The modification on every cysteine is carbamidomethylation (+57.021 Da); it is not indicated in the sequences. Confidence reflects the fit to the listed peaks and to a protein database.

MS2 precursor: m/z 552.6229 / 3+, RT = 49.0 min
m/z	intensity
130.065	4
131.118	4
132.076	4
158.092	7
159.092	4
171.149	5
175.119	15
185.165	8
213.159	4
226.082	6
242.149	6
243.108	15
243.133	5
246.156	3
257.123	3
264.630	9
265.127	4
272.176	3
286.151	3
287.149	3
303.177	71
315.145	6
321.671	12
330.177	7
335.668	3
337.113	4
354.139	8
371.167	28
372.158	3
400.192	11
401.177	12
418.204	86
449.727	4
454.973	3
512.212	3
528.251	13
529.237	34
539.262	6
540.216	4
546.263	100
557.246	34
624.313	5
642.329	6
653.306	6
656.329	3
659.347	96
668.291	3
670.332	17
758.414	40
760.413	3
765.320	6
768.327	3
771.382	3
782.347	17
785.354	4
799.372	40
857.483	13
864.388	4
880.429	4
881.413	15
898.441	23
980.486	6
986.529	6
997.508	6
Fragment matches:
  546.263 y5
  659.347 y6
  418.204 y4
  303.177 y3
  799.372 b6
  758.414 y7
  529.237 y5-NH3
  557.246 b4
  371.167 b3
  898.441 b7
  782.347 b6-NH3
  670.332 b5
  175.119 y1
  243.108 b2
  881.413 b7-NH3
  857.483 y8
  401.177 y4-NH3
  400.192 y4-H2O
  185.165 int. VL-CO
  354.139 b3-NH3
  330.177 y6(2+)
  158.092 y1-NH3
  986.529 y9
  315.145 int. QW
  653.306 b5-NH3
  242.149 int. LQ
  226.082 b2-NH3
  980.486 b8-NH3
  997.508 b8
  243.133 int. IE
  540.216 b4-NH3
  213.159 int. VL
  159.092 W immonium
  880.429 b7-H2O
  286.151 y3-NH3
  246.156 y2
  771.382 a6
  287.149 int. QW-CO
  257.123 int. QQ
Interpretation: NQQWIEVVLQN(deam)GAR [almost certain]
PTMs: deamidation on N11
Chemical formula: C72H114N22O23
Calculated mass: 1654.8427 Da
Error: +2.5 ppm
Bonds covered: 12 of 13
Species: Homo sapiens
Precursor neutral mass: 1654.847 Da

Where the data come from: Sampled organism(s): Homo sapiens. The digestion used trypsin. Fragmentation by HCD.